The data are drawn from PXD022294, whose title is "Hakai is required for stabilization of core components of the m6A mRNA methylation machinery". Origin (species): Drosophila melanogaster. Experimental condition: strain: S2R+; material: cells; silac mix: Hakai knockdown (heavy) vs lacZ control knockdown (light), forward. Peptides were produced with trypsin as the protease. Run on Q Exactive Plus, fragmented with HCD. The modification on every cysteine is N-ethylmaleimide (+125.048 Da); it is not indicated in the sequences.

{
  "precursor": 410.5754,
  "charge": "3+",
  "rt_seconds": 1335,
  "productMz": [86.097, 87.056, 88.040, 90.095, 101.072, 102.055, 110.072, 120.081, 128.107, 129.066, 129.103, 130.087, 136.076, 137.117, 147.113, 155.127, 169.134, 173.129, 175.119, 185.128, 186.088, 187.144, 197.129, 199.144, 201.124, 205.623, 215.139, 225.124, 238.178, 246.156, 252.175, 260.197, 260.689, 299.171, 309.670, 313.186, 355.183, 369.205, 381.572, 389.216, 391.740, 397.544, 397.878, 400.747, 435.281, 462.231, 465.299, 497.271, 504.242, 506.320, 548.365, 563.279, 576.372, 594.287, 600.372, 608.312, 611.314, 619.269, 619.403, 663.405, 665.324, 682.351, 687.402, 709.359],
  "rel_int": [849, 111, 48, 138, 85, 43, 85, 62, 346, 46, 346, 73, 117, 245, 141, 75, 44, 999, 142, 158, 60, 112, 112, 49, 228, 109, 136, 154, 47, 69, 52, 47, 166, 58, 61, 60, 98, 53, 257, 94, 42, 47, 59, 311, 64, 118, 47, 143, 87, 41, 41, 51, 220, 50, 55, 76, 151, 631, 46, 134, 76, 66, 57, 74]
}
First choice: LK(+8)NALANSPQR(+10) (95%)
Calculated monoisotopic mass: 1228.7007 Da
Mass error: +3.0 ppm
Share of listed intensity explained: 24%
Bond coverage: 7 of 10
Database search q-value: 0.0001
Protein match: ATP-dependent zinc metalloprotease YME1L (YME1L, F3YDF1)
Protein positions: 188-198
Taxon: Drosophila melanogaster
Precursor neutral mass: 1228.704 Da
Fragment annotation:
  185.128 y1
  313.186 y2
  205.623 y3^2
  497.271 y4
  611.314 y5
  682.351 y6
  435.281 b4
  548.365 b5
  619.403 b6
  594.287 y5-NH3
  665.324 y6-NH3
  389.216 y7-H2O^2
  299.171 NAL internal
  86.097 Imm-L/I
  87.056 Imm-N
  101.072 Imm-Q